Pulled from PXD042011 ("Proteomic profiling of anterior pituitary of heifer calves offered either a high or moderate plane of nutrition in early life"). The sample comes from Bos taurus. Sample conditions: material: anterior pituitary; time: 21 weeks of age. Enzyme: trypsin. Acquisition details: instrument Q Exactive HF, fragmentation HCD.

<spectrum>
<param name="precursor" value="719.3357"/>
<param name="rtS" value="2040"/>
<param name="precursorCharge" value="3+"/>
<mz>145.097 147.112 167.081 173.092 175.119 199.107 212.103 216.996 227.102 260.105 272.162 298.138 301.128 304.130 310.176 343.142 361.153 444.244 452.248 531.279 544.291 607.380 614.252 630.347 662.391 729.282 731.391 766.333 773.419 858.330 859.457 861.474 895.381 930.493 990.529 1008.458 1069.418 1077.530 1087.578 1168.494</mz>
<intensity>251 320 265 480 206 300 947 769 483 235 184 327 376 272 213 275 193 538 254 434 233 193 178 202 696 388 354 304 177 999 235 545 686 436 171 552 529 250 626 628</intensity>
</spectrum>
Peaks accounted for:
147.112 → y1
310.176 → y2
452.248 → y4
662.391 → y6
861.474 → y8
990.529 → y9
1087.578 → y10
544.291 → y10++
301.128 → b2
614.252 → b5
729.282 → b6
858.330 → b7
1069.418 → b9
773.419 → y7-NH3
298.138 → internal PEA
ID: HYSPEDEPNPEAQPIAAYK (prob. 0.99)
Mods: none
Chemical formula: C96H138N24O33
Error: -0.3 ppm
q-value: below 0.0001
Protein: AP2-associated protein kinase 1 (AAK1, H2XJE8)
Precursor neutral mass: 2154.985 Da
Likely also present: LSC[+57.0215]FAQTVSPAEK (2+, m/z 719.36): b3 361.153, y4 444.244, y5 531.279, y6 630.347, y7 731.391, y9 930.493